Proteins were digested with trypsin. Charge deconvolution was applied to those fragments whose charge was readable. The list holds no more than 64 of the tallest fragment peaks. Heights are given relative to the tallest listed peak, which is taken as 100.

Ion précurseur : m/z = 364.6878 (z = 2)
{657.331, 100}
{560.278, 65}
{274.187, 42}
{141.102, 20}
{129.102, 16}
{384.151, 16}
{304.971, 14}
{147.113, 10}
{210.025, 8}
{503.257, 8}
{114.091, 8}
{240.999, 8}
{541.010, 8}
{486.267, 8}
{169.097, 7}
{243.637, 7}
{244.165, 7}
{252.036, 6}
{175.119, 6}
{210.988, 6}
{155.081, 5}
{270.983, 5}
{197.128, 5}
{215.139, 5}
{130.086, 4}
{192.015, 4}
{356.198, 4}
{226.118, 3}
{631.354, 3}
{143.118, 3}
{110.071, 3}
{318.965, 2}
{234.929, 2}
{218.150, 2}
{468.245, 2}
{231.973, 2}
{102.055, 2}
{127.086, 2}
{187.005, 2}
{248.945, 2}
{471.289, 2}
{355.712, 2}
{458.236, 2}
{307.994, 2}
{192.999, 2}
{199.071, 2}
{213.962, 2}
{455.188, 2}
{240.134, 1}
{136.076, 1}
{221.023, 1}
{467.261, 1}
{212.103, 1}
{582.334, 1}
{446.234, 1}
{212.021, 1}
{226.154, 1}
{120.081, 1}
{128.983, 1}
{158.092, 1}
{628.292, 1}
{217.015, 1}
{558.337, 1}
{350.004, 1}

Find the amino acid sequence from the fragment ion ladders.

Precursor record: m/z 364.6878 | charge 2+ | neutral mass 727.361 Da.

The y ladder begins at 19.018 (water plus a proton) and is read from the C-terminus:
y1 175.119: +156.101 = R
y2 274.187: +99.068 = V
y4 446.234: +172.047 = a gap (could be D + G, in either order)
y5 503.257: +57.023 = G
y6 560.278: +57.021 = G
y7 657.331: +97.053 = P
From the final y ion to the full peptide (MH+): 71.04 = A

The b series goes from the N-terminus, and its starting value is a proton (1.007):
b2 169.097: +168.090 = a gap (could be A + P, in either order)
b3 226.118: +57.021 = G
b(n) 455.188: +229.070 = a gap (could be D + N, in either order)
End of the b ladder to MH+ - H2O: 255.17 = a gap (could be R + V, in either order)

Partial sequence: APGG<gap 172.047>VR.

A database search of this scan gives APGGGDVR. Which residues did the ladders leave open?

- GD: calculated 172.048, observed 172.047
Whole peptide: calculated 727.361 Da, measured 727.361.

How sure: secure
Assignments:
127.09 → int(PG-CO)
141.10 → a2
155.08 → int(PG)
158.09 → y1-NH3
169.10 → b2
175.12 → y1
212.10 → int(PGG)
226.12 → b3
274.19 → y2
384.15 → int(PGGGD)
446.23 → y4
455.19 → b6
503.26 → y5
560.28 → y6
657.33 → y7